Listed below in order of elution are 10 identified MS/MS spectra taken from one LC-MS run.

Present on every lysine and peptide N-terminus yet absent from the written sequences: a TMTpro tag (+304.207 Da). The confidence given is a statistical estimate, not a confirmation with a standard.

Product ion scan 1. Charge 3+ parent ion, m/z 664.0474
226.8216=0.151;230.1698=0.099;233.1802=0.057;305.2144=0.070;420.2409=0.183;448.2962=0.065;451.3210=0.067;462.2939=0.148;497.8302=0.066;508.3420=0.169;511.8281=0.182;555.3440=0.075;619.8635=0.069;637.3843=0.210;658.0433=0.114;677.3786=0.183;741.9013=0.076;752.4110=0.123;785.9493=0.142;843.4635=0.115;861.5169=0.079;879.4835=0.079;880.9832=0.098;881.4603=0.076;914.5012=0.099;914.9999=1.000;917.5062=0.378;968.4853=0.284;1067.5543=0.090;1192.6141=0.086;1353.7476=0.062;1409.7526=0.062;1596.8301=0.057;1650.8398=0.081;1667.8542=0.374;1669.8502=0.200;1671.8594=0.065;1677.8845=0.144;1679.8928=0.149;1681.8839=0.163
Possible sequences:
1. DKAVSEDEGK | 0.99
Molecular formula: C67[13C]21H147N15[15N]6O29 | Theoretical neutral mass: 1989.1200 Da | Precursor error: +0.2 ppm | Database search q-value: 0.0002 | Source protein: Ribosome-recycling factor (frr, P61302) | Order not shown by the fragments: K2-A3
Marked peaks: 968.4853 [y6], 637.3843 [y3], 420.2409 [b1], 677.3786 [b7(2+)], 511.8281 [b4(2+)], 508.3420 [y2], 462.2939 [b3(2+)], 785.9493 [y9(2+)], 752.4110 [y4], 658.0433 [prec-H2O(3+)], 1067.5543 [y7], 881.4603 [y5], 741.9013 [b8(2+)], 555.3440 [b5(2+)], 305.2144 [tag ion], 619.8635 [b6(2+)], 451.3210 [y1], 1353.7476 [b7]

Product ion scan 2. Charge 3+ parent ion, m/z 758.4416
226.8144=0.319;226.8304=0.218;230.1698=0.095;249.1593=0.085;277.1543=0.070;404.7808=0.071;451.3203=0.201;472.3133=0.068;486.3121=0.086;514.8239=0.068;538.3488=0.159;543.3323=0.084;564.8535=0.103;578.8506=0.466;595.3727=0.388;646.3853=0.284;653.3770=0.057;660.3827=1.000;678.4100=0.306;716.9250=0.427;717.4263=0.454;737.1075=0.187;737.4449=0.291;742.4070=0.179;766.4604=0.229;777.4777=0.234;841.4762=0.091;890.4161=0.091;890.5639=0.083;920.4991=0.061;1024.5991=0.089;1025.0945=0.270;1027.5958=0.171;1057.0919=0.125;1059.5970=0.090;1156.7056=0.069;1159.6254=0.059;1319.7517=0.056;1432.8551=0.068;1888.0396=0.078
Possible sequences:
1. KAYGGAYIVM(+15.99)GSK | 0.99
Molecular formula: C85[13C]21H172N18[15N]6O27S | Theoretical neutral mass: 2272.3071 Da | Precursor error: -1.8 ppm | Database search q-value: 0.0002 | Source protein: Propionyl-CoA carboxylase beta chain (pccB, Q6MGR4) | Order not shown by the fragments: K1-A2
Marked peaks: 660.3827 [b7(2+)], 578.8506 [b6(2+)], 717.4263 [b8(2+) iso1], 716.9250 [b8(2+)], 595.3727 [y3], 678.4100 [y4-CH4SO], 737.4449 [prec-CH4SO(3+) iso1], 777.4777 [y5-CH4SO], 766.4604 [b9(2+)], 451.3203 [y1], 737.1075 [prec-CH4SO(3+)], 742.4070 [y4], 538.3488 [y2], 841.4762 [y5], 486.3121 [b3(2+)], 249.1593 [int. YI-CO], 543.3323 [b5(2+)], 890.5639 [y6-CH4SO], 404.7808 [b2(2+)], 277.1543 [int. YI], 1156.7056 [b6], 1432.8551 [b8], 514.8239 [b4(2+)], 1319.7517 [b7]

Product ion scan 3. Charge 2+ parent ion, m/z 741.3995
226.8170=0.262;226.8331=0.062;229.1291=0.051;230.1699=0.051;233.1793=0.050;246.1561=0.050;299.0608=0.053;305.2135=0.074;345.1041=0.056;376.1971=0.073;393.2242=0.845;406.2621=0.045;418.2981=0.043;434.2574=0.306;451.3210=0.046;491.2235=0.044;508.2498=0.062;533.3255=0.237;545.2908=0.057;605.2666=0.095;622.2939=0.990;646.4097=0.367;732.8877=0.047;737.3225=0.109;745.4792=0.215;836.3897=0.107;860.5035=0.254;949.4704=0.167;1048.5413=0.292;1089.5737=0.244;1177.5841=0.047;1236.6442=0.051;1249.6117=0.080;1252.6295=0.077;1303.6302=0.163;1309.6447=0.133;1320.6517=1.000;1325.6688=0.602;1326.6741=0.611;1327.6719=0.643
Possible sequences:
1. EVLVDNDFAR | 0.99
Molecular formula: C59[13C]7H105N15[15N]2O21 | Theoretical neutral mass: 1480.7846 Da | Precursor error: -0.1 ppm | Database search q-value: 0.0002 | Source protein: PNPLA domain-containing protein (Bd3882, Q6MGP2) | Order not shown by the fragments: A9-R10
Marked peaks: 622.2939 [y5], 393.2242 [y3], 646.4097 [b3], 434.2574 [b1], 1048.5413 [y9], 860.5035 [b5], 1089.5737 [b7], 533.3255 [b2], 745.4792 [b4], 949.4704 [y8], 737.3225 [y6], 836.3897 [y7], 605.2666 [y5-NH3], 305.2135 [tag ion], 376.1971 [y3-NH3], 508.2498 [y4], 345.1041 [int. DND], 1236.6442 [b8], 229.1291 [y2-NH3], 246.1561 [y2], 732.8877 [prec-NH3(2+)], 406.2621 [a1], 491.2235 [y4-NH3]

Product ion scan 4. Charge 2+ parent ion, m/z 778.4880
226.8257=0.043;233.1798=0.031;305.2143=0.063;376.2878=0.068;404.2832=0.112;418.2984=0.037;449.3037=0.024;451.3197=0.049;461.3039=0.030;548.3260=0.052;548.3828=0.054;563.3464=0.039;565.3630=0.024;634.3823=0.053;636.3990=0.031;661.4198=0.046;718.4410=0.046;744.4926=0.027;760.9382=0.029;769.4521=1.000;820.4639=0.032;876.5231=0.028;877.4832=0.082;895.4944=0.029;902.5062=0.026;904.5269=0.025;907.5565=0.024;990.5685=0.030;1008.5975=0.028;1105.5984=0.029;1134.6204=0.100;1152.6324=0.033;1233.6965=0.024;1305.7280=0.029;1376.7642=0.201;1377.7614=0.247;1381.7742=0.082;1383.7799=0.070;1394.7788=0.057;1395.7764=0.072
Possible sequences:
1. LVQVYTPK | 0.90
Molecular formula: C61[13C]14H124N12[15N]4O18 | Theoretical neutral mass: 1554.9631 Da | Precursor error: -1.0 ppm | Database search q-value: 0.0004 | Source protein: Type I restriction-modification system, S subunit (hsdS, Q6MH62) | Order not shown by the fragments: V2-V4
Marked peaks: 305.2143 [tag ion], 451.3197 [y1], 418.2984 [b1], 1008.5975 [b6], 744.4926 [b4], 907.5565 [b5]

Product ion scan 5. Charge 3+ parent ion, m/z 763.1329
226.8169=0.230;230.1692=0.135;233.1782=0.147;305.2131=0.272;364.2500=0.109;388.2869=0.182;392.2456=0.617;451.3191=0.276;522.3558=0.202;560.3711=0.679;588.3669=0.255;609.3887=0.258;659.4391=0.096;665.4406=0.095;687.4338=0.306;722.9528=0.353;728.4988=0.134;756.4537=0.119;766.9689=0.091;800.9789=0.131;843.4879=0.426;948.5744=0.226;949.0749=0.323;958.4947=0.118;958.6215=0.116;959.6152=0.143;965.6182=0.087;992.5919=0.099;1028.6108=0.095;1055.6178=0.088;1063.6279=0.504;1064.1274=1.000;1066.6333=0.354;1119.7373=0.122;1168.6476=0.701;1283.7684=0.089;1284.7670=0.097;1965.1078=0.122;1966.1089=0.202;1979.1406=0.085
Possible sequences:
1. SPVVKPLDSFSAK | 0.99
Molecular formula: C87[13C]21H178N18[15N]6O28 | Theoretical neutral mass: 2286.3769 Da | Precursor error: -0.0 ppm | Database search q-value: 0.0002 | Source protein: Predicted Zn-dependent protease (Bd0700, Q6MPY8) | Order not shown by the fragments: P2-V3, P6-L7
Marked peaks: 1168.6476 [y8], 560.3711 [b5(2+)], 392.2456 [b1], 843.4879 [y5], 722.9528 [b8(2+)], 949.0749 [y12(2+) iso1], 687.4338 [b4], 451.3191 [y1], 305.2131 [tag ion], 609.3887 [y3], 588.3669 [b3], 948.5744 [y12(2+)], 522.3558 [y2], 728.4988 [int. PVVK], 800.9789 [y9(2+)], 1119.7373 [b5], 756.4537 [y4], 364.2500 [a1], 659.4391 [a4], 665.4406 [b7(2+)]

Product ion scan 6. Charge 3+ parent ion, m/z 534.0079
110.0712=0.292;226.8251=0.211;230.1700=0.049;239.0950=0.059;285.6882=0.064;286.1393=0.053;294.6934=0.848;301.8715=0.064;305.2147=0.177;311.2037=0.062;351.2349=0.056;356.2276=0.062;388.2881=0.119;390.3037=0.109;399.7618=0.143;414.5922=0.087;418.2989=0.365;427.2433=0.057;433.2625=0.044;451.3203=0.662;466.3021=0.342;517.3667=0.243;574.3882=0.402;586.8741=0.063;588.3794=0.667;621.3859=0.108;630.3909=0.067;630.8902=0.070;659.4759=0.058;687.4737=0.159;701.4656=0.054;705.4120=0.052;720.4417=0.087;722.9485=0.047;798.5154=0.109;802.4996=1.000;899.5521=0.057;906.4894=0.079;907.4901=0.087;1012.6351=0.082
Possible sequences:
1. LVGLDPIHK | 0.99
Molecular formula: C62[13C]14H128N14[15N]4O18 | Theoretical neutral mass: 1599.0005 Da | Precursor error: +0.9 ppm | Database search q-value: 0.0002 | Source protein: ATP-dependent zinc metalloprotease FtsH 1 (ftsH1, Q6MLS7) | Order not shown by the fragments: none
Marked peaks: 802.4996 [b5], 294.6934 [y2(2+)], 588.3794 [y2], 451.3203 [y1], 574.3882 [b3], 418.2989 [b1], 110.0712 [immonium H], 517.3667 [b2], 305.2147 [tag ion], 687.4737 [b4], 399.7618 [y4(2+)], 390.3037 [a1], 798.5154 [y4], 1012.6351 [b7], 659.4759 [a4], 899.5521 [b6], 351.2349 [y3(2+)], 701.4656 [y3], 286.1393 [int. GLD]

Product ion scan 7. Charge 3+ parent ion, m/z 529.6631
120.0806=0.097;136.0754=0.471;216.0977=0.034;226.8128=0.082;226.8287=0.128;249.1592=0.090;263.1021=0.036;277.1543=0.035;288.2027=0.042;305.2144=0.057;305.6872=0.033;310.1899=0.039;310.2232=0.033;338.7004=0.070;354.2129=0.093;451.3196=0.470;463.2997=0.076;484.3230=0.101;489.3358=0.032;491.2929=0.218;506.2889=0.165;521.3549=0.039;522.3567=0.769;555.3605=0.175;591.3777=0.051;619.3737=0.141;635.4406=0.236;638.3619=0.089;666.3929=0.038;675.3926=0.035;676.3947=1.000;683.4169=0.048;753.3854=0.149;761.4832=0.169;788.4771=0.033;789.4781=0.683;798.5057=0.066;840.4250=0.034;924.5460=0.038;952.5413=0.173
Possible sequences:
1. GSGLGLYLAK | 0.99
Molecular formula: C61[13C]14H125N13[15N]4O19 | Theoretical neutral mass: 1585.9689 Da | Precursor error: -0.9 ppm | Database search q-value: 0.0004 | Source protein: histidine kinase (Bd3359, Q6MI20) | Order not shown by the fragments: G1-G3
Marked peaks: 676.3947 [b5], 522.3567 [y2], 789.4781 [b6], 136.0754 [immonium Y], 451.3196 [y1], 635.4406 [y3], 952.5413 [b7], 761.4832 [a6], 506.2889 [b3], 619.3737 [b4], 249.1592 [int. LY-CO], 798.5057 [y4], 305.2144 [tag ion], 591.3777 [a4], 924.5460 [a7], 277.1543 [int. LY]

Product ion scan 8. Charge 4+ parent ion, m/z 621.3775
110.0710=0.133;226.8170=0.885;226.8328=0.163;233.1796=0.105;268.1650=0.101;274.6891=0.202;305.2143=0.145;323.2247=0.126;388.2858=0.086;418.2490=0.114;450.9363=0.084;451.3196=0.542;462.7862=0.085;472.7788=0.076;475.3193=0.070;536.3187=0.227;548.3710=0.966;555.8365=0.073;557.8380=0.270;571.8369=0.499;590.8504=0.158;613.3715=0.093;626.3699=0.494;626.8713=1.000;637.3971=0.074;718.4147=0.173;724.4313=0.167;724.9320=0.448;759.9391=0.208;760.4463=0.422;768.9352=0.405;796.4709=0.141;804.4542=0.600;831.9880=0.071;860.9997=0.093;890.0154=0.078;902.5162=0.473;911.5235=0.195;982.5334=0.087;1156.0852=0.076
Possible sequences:
1. GIVTFSRPTTATAITIPK | 0.90
Molecular formula: C101[13C]14H194N24[15N]4O31 | Theoretical neutral mass: 2481.4816 Da | Precursor error: -0.3 ppm | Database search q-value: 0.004 | Source protein: Uncharacterized protein (Bd3026, Q6MIW9) | Order not shown by the fragments: G1-I2, V3-A11
Marked peaks: 548.3710 [y2], 804.4542 [b13(2+)], 451.3196 [y1], 902.5162 [b15-H2O(2+)], 768.9352 [b12(2+)], 759.9391 [b12-H2O(2+)], 274.6891 [y2(2+)], 911.5235 [b15(2+)], 718.4147 [b11(2+)], 305.2143 [tag ion], 860.9997 [b14(2+)], 475.3193 [b2]

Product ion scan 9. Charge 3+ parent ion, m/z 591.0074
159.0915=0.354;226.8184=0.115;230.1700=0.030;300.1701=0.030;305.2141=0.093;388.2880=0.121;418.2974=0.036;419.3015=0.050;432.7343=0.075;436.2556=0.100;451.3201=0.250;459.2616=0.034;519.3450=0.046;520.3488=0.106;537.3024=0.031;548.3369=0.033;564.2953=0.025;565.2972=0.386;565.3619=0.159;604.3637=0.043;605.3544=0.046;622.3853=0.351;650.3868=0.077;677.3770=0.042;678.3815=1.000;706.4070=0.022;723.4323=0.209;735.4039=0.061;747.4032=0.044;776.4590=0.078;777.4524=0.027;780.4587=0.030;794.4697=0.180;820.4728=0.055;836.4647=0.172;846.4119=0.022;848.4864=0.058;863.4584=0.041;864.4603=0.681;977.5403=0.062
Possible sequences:
1. MELWIATGNK | 0.99
Molecular formula: C68[13C]14H133N15[15N]4O21S | Theoretical neutral mass: 1769.9995 Da | Precursor error: +0.5 ppm | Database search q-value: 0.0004 | Source protein: dITP/XTP pyrophosphatase (Bd2701, Q6MJR8) | Order not shown by the fragments: none
Marked peaks: 678.3815 [b3], 864.4603 [b4], 565.2972 [b2], 159.0915 [immonium W], 622.3853 [y3], 451.3201 [y1], 723.4323 [y4], 794.4697 [y5], 836.4647 [a4], 565.3619 [y2], 436.2556 [b1], 305.2141 [tag ion], 776.4590 [y5-H2O], 650.3868 [a3], 977.5403 [b5], 605.3544 [y3-NH3], 548.3369 [y2-NH3], 537.3024 [a2], 300.1701 [int. LW], 706.4070 [y4-NH3]

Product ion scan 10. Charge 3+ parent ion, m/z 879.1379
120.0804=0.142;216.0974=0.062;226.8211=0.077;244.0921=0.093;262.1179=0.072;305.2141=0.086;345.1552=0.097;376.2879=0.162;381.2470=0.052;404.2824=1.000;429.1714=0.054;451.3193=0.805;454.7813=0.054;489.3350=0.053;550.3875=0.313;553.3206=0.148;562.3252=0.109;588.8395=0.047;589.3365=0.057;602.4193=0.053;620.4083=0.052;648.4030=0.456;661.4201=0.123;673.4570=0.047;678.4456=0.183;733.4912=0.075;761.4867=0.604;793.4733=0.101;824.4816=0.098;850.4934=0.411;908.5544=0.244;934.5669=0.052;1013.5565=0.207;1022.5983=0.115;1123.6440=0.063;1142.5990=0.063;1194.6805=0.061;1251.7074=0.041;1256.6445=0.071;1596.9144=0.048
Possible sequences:
1. VPFIFNTAGQNEYGDQVK | 0.99
Molecular formula: C108[13C]14H185N25[15N]4O35 | Theoretical neutral mass: 2634.3939 Da | Precursor error: -0.8 ppm | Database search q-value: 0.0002 | Source protein: Uncharacterized protein (Bd2359, Q6MKM9) | Order not shown by the fragments: P2-F3
Marked peaks: 404.2824 [b1], 451.3193 [y1], 761.4867 [b4], 648.4030 [b3], 850.4934 [y5], 550.3875 [y2], 908.5544 [b5], 1013.5565 [y6], 678.4456 [y3], 376.2879 [a1], 120.0804 [immonium F], 661.4201 [y3-NH3], 1022.5983 [b6], 793.4733 [y4], 244.0921 [int. NE], 305.2141 [tag ion], 733.4912 [a4], 262.1179 [int. FN], 1256.6445 [y8], 1123.6440 [b7], 1142.5990 [y7], 216.0974 [int. NT], 1194.6805 [b8], 429.1714 [int. GQNE], 620.4083 [a3], 1251.7074 [b9]
Likely also present: ALIAFNPEFK (2+), giving 489.3350 [b2], 602.4193 [b3], 673.4570 [b4], 824.4816 [y4], 934.5669 [b6]

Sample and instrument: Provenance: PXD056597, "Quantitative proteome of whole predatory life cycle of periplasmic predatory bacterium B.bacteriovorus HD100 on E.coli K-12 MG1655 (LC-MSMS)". This one is from Bdellovibrio bacteriovorus HD100. Sample conditions: strain: HD100 and K-12 MG1655; material: cell pellet; genotype: wild type; medium: Ca/HEPES buffer. Digested with trypsin. Spectra from Orbitrap Fusion Lumos.